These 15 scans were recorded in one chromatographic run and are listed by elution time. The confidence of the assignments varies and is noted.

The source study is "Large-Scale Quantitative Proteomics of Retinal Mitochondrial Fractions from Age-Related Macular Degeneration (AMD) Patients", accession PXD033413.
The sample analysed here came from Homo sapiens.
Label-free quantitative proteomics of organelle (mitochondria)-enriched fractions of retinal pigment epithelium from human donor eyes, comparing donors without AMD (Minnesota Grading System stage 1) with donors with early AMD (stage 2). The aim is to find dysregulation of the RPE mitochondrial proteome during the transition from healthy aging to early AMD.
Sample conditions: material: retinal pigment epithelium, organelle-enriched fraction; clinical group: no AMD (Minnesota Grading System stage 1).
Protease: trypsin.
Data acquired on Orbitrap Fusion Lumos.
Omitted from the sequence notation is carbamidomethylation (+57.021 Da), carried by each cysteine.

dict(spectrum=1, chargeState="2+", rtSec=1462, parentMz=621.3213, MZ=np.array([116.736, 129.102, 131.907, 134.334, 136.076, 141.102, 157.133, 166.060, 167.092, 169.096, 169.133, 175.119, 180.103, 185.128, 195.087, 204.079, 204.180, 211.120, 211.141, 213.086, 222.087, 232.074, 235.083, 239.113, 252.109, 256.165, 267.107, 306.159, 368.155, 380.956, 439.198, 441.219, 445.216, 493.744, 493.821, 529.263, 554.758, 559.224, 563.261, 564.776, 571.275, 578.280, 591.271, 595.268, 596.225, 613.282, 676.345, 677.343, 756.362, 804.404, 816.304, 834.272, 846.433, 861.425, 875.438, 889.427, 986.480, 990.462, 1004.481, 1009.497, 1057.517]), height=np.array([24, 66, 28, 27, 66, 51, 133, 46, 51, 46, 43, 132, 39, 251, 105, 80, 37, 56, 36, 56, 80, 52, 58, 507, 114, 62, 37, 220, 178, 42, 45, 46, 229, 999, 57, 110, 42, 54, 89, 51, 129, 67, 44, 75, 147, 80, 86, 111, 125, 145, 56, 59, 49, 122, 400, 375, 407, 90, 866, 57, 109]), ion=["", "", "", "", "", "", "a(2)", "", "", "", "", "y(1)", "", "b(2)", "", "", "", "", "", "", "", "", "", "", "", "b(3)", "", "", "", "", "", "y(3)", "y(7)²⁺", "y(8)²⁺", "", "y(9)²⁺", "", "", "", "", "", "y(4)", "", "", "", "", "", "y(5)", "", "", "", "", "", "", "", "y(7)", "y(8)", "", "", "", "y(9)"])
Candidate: ALAPPDVHHER (high, 99%)
Taxon: Homo sapiens

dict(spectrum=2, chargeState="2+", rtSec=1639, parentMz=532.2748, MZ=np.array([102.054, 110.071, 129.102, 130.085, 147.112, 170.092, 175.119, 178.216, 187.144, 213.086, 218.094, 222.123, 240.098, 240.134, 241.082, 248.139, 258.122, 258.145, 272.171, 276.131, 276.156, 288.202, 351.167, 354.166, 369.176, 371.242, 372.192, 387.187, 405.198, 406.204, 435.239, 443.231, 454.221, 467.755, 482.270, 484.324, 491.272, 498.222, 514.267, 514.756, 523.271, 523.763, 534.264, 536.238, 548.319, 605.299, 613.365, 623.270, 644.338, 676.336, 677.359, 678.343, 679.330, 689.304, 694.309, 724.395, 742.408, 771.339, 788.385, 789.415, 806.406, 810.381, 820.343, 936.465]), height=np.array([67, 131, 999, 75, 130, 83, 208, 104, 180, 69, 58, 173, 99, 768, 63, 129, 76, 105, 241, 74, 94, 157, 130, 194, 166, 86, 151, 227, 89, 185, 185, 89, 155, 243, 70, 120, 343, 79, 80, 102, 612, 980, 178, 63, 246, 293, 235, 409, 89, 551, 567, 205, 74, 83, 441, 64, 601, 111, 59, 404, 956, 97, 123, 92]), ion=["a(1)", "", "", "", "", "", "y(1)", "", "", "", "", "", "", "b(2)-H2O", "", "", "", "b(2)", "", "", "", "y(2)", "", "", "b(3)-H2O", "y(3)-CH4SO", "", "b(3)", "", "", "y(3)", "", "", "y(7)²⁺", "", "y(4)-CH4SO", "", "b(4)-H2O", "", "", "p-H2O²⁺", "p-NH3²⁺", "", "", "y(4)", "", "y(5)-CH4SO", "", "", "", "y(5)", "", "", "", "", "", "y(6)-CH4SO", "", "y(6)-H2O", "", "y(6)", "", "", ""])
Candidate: EKEELM[+15.9949]LR (high, 99%)
Taxon: Homo sapiens

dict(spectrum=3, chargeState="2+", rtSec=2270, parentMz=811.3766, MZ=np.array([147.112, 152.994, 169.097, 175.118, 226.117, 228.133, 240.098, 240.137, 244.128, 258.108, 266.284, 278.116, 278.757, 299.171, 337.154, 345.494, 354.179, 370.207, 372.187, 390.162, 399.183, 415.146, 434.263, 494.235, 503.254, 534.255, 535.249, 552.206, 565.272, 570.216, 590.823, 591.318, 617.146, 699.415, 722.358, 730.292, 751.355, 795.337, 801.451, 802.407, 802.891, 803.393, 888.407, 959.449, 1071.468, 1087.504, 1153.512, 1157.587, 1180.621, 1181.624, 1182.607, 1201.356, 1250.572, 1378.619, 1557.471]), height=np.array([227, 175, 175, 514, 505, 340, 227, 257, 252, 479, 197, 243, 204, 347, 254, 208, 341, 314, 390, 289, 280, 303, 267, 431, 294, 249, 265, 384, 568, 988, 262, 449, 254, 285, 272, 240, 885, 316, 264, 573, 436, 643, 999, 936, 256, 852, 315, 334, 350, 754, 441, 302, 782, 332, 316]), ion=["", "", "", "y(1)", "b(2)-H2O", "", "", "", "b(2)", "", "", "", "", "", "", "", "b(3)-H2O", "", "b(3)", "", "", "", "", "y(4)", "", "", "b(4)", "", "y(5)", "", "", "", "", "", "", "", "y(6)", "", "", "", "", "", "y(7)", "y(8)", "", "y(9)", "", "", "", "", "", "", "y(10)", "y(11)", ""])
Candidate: DKQYQAHWAFGDR (high, 99%)
Taxon: Homo sapiens

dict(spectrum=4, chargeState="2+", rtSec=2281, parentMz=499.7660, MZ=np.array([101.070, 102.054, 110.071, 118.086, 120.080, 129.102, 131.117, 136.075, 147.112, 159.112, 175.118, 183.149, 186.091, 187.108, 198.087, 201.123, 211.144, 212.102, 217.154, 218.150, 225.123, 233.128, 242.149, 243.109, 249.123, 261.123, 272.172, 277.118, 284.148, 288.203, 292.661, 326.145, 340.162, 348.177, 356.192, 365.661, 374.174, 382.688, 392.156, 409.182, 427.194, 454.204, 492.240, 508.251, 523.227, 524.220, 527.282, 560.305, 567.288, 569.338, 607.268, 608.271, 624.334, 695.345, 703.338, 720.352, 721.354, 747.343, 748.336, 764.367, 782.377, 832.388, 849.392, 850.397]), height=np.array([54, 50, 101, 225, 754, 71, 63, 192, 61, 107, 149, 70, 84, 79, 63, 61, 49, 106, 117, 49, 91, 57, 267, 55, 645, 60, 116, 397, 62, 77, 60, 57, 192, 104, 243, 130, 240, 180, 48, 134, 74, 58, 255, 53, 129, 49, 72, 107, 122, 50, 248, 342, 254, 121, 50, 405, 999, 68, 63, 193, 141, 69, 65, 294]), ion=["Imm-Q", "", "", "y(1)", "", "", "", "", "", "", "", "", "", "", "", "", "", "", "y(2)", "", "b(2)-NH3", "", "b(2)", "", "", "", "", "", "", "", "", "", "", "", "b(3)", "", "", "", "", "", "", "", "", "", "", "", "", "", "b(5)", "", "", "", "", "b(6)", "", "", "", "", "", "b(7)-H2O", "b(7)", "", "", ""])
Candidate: LQNPNQSVV (high, 99%)
Taxon: Homo sapiens
Probably mixed in: FELDTSER (2+, m/z 498.73): 175.118 -> y(1), 277.118 -> b(2), 492.240 -> y(4), 607.268 -> y(5), 720.352 -> y(6), 849.392 -> y(7)

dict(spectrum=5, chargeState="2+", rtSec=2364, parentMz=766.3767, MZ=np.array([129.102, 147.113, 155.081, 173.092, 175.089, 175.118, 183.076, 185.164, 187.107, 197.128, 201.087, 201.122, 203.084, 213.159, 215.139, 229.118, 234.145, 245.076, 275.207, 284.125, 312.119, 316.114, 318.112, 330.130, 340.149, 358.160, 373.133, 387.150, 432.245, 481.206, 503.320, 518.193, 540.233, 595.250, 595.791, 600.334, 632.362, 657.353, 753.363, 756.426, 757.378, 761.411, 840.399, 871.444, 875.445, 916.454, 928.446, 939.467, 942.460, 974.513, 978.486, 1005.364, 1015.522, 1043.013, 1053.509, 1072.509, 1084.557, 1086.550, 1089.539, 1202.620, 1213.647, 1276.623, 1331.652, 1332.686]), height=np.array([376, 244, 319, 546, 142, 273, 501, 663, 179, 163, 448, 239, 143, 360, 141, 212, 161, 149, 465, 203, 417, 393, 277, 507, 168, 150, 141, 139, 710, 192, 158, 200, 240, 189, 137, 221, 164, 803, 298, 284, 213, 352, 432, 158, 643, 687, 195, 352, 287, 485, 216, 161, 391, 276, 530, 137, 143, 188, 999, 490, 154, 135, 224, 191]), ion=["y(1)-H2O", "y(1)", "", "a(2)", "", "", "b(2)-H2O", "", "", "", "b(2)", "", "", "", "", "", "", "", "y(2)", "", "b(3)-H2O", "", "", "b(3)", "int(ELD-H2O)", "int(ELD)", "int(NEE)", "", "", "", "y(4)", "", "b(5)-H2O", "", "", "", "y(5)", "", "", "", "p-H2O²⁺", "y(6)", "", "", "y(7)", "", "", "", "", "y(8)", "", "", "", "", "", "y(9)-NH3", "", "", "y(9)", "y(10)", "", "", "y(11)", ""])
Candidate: EAELDVNEELDKK (high, 99%)
Taxon: Homo sapiens
Probably mixed in: MADEAVCVGPAPTSK (2+, m/z 766.86): 203.084 -> b(2), 234.145 -> y(2), 318.112 -> b(3), 432.245 -> y(4), 518.193 -> b(5), 600.334 -> y(6), 657.353 -> y(7), 756.426 -> y(8), 916.454 -> y(9), 1015.522 -> y(10)

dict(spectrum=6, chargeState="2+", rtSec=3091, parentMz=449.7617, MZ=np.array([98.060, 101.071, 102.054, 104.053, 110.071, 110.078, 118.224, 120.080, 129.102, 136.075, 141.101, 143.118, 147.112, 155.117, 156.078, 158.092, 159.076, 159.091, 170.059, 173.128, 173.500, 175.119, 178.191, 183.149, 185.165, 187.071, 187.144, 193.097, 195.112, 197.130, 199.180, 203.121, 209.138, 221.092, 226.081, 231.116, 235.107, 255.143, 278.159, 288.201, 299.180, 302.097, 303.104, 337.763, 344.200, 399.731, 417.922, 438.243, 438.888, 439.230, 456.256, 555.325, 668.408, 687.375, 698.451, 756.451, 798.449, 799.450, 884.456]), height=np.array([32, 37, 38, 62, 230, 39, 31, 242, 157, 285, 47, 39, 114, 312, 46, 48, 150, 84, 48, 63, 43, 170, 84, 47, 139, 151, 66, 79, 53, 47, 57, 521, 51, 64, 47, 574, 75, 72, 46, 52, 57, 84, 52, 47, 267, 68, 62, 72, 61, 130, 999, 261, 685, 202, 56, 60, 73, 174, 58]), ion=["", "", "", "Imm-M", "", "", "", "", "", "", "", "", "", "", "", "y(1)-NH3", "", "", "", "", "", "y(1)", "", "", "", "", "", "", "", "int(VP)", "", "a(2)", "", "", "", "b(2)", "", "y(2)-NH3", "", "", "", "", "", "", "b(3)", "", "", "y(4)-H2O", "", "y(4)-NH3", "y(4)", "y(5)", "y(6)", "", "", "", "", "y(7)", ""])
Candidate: VMLVPSPR (high, 99%)
Taxon: Homo sapiens

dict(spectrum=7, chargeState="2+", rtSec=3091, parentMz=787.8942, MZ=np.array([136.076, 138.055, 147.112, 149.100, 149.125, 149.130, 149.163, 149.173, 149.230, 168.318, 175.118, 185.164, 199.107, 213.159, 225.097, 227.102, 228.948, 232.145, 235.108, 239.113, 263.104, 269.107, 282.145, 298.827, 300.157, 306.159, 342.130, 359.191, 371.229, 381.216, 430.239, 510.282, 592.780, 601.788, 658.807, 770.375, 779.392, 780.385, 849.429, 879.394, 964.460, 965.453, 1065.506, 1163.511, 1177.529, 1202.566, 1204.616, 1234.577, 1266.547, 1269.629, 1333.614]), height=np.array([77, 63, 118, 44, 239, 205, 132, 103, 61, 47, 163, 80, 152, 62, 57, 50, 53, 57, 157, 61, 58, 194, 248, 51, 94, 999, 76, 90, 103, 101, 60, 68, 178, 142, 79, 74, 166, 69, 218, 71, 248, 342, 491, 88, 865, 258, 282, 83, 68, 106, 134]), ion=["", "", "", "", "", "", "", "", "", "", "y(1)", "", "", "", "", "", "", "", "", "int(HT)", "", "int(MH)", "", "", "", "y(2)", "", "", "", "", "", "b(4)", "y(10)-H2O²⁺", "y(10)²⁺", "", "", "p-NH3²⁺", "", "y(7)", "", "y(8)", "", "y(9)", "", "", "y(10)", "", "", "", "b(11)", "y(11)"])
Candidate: KIMHTDAMIIDMR (high, 99%)
Taxon: Homo sapiens

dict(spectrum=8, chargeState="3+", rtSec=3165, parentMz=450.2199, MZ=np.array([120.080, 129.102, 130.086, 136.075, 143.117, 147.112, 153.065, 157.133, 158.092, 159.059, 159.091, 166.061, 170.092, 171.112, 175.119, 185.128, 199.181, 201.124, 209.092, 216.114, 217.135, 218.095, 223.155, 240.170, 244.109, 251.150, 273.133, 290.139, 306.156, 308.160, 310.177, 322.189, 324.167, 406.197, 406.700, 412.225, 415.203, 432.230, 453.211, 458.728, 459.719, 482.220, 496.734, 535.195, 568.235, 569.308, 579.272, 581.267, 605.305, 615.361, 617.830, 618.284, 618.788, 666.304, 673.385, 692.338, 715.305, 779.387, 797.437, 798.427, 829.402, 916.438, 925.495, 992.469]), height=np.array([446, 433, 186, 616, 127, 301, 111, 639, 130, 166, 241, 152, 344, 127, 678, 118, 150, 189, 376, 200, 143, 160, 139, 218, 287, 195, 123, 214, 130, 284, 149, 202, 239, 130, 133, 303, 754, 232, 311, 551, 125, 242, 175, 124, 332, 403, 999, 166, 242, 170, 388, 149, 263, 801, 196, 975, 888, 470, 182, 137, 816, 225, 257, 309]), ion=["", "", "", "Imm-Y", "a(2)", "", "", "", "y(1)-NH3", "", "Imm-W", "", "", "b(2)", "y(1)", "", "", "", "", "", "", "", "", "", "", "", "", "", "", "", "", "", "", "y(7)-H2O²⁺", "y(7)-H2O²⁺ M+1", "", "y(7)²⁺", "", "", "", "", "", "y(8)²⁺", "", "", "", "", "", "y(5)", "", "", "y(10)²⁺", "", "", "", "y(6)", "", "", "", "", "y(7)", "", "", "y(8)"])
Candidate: LGWYHSMEAVR (high, 99%)
Taxon: Homo sapiens
Probably mixed in: NMSVHLSPCFR (3+, m/z 449.88): 322.189 -> y(2), 482.220 -> y(3), 579.272 -> y(4), 666.304 -> y(5), 779.387 -> y(6)

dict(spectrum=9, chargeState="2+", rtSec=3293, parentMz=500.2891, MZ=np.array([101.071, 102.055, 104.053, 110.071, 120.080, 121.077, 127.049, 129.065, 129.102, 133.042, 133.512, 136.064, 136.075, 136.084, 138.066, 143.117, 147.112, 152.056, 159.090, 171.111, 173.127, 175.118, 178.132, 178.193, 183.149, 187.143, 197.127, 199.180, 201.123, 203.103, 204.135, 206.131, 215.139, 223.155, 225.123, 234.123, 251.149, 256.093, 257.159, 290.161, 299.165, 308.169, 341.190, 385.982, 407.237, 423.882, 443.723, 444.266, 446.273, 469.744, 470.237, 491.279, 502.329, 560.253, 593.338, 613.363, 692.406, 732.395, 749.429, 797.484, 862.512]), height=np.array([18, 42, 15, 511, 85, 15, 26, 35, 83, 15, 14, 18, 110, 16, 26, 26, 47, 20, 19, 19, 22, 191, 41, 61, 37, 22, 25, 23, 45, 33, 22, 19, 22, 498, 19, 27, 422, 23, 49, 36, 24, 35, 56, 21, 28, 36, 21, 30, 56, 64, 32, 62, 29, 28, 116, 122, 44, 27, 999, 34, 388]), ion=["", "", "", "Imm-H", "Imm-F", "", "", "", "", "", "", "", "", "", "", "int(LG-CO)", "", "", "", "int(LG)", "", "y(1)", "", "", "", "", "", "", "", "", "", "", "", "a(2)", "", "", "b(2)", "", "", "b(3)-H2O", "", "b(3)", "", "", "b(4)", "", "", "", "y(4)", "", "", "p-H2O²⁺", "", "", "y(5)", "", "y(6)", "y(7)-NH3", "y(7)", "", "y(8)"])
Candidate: HLGVFSALR (high, 99%)
Taxon: Homo sapiens

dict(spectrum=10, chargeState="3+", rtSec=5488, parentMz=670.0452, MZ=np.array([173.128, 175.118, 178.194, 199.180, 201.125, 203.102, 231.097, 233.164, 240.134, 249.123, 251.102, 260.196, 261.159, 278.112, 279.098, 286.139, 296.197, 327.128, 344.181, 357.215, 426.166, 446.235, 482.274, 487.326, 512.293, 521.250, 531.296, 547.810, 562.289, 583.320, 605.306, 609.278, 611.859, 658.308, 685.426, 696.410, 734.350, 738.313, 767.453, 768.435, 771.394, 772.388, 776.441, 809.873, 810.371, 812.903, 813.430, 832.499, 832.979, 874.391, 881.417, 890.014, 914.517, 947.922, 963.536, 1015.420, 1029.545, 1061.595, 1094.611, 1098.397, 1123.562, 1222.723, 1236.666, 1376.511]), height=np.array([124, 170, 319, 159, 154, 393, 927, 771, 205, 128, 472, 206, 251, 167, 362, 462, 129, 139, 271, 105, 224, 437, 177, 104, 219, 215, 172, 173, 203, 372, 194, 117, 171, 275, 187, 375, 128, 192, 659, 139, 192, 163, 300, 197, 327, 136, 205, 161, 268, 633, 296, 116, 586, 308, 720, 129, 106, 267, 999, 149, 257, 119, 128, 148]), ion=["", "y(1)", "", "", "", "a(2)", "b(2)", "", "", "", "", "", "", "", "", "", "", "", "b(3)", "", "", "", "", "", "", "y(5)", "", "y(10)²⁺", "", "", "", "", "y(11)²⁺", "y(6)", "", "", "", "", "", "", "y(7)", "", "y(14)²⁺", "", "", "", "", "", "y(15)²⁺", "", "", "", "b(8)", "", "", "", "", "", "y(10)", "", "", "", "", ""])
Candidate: TEILSLEKPLLLHTGMGR (high, 99%)
Taxon: Homo sapiens
Probably mixed in: LGDVGMAELCPGLLHPSSR (3+, m/z 670.33): 286.139 -> b(3), 446.235 -> y(4), 963.536 -> y(9), 1123.562 -> y(10)

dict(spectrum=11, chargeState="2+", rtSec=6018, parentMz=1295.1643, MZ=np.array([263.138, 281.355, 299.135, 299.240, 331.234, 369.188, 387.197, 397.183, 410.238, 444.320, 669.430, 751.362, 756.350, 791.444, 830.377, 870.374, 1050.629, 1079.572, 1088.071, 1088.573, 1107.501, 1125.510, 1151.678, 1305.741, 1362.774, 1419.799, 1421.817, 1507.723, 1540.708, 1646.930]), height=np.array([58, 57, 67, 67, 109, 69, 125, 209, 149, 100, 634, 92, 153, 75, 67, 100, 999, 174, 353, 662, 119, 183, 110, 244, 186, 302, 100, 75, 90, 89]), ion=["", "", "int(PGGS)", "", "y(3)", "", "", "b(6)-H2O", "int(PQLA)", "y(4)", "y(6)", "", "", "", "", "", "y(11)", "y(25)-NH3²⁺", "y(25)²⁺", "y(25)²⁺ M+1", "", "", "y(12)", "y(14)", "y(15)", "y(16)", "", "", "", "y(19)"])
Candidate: GSGGGVPGGSETGGLGGPGTPGGGLPQLALK (fairly high, 90%)
Taxon: Homo sapiens

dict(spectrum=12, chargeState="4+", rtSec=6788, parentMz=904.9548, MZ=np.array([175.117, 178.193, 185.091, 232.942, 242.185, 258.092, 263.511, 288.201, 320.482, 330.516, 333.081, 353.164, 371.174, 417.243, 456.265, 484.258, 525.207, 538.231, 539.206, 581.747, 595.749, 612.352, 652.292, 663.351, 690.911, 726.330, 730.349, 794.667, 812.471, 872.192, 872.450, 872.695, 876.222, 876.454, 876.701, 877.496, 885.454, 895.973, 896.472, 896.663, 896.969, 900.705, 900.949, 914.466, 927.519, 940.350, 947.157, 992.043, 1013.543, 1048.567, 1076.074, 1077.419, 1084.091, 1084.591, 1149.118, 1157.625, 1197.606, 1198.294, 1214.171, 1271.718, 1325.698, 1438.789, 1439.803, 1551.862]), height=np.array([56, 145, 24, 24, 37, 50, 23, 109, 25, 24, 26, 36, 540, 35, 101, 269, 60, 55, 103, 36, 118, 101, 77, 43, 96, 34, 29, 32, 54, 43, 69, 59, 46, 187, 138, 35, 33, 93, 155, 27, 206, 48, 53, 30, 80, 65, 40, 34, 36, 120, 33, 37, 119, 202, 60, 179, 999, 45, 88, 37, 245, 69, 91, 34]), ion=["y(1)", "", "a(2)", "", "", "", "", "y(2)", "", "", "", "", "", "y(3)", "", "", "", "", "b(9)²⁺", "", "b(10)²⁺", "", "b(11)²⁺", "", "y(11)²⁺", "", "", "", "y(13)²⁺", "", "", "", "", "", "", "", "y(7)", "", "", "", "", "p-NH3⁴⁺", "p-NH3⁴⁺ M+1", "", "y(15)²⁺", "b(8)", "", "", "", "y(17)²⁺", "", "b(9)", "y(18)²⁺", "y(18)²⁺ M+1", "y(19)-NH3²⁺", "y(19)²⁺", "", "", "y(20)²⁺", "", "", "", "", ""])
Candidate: DPDDHTVCHLLFANQTEKDILLRPELEELR (fairly high, 90%)
Taxon: Homo sapiens

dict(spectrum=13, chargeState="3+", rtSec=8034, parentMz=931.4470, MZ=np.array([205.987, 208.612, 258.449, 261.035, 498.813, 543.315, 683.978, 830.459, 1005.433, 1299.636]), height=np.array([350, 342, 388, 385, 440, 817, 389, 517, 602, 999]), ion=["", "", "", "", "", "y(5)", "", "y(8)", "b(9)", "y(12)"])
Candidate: VFLEDTGQDFPLMPNEESSLPAVEK (low, 60%)

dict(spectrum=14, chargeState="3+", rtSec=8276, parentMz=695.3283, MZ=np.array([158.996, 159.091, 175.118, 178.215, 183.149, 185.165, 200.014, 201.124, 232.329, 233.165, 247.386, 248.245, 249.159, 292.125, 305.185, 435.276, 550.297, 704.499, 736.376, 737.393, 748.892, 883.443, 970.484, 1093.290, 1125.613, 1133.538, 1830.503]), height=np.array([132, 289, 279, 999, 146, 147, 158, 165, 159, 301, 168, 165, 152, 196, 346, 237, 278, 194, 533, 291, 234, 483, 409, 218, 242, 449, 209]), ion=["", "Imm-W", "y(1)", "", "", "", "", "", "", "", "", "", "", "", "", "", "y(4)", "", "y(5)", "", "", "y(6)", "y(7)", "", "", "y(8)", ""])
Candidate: SSLKDEYQYSFWDLFR (fairly high, 90%)
Taxon: Homo sapiens

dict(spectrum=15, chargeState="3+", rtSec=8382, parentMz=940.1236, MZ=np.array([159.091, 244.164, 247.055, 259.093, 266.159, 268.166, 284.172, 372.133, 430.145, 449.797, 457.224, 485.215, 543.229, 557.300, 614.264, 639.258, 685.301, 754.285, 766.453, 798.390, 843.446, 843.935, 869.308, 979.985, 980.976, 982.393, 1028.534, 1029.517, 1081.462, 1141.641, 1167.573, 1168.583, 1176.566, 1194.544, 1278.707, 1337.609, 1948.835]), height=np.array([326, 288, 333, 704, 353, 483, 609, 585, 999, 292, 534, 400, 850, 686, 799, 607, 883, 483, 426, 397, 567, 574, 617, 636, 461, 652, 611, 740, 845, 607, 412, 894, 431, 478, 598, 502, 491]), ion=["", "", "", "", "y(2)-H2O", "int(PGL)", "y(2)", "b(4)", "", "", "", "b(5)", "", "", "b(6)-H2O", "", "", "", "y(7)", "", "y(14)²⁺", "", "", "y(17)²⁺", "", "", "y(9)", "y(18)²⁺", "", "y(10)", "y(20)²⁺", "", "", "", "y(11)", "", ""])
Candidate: CGPGLFEVGSEPFYHLFDGQALLHK (fairly high, 90%)
Taxon: Homo sapiens